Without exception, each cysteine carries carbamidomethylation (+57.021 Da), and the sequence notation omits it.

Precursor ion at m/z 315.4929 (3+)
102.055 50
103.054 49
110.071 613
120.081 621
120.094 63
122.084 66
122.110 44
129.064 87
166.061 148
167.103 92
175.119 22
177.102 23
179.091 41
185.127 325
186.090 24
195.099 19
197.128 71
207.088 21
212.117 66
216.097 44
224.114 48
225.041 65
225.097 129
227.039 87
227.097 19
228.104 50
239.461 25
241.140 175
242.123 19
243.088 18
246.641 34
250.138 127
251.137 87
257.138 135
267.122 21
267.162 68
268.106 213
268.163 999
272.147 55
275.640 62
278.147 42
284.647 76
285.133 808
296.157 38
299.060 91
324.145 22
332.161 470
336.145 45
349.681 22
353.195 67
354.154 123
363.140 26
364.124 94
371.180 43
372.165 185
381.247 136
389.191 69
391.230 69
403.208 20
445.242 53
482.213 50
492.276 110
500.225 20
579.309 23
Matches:
#1 FHSQLM[Oxidation]R[Label:13C(6)15N(4)] (prob. 98%)
Modifications: oxidation on M6 and a heavy SILAC label on R7
Formula: C34[13C]6H63N9[15N]4O11S
Intensity explained: 62%
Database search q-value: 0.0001
Protein match: Signal recognition particle 9 kDa protein (SRP9, P49458)
Organism: Homo sapiens
Order not fixed by the main ion series: F1-H2
Ion assignments:
102.055 50 none
103.054 49 none
110.071 613 imm(H)
120.081 621 imm(F)
120.094 63 none
122.084 66 none
122.110 44 none
129.064 87 none
166.061 148 none
167.103 92 none
175.119 22 none
177.102 23 none
179.091 41 none
185.127 325 y1
186.090 24 none
195.099 19 none
197.128 71 none
207.088 21 HS-H2O internal
212.117 66 none
216.097 44 SQ internal
224.114 48 none
225.041 65 none
225.097 129 HS internal
227.039 87 none
227.097 19 none
228.104 50 none
239.461 25 none
241.140 175 none
242.123 19 none
243.088 18 none
246.641 34 none
250.138 127 none
251.137 87 none
257.138 135 a2
267.122 21 b2-H2O
267.162 68 none
268.106 213 none
268.163 999 y2-CH4SO
272.147 55 none
275.640 62 none
278.147 42 none
284.647 76 none
285.133 808 b2
296.157 38 none
299.060 91 none
324.145 22 none
332.161 470 y2
336.145 45 none
349.681 22 none
353.195 67 none
354.154 123 b3-H2O
363.140 26 none
364.124 94 none
371.180 43 none
372.165 185 b3
381.247 136 y3-CH4SO
389.191 69 none
391.230 69 none
403.208 20 none
445.242 53 y3
482.213 50 b4-H2O
492.276 110 none
500.225 20 b4
579.309 23 none

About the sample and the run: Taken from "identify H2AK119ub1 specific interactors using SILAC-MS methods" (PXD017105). This sample is of Homo sapiens origin. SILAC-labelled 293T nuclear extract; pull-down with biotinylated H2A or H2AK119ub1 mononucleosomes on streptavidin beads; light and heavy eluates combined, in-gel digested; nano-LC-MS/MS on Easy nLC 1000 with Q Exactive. Experimental condition: strain: HEK293T; material: nuclear extract pull-down; extract: mononucleosome pull-down, in-gel digest; bait: H2AK119ub1 mononucleosome and unmodified H2A mononucleosome mixed. enzyme=trypsin. Setup: Q Exactive, HCD.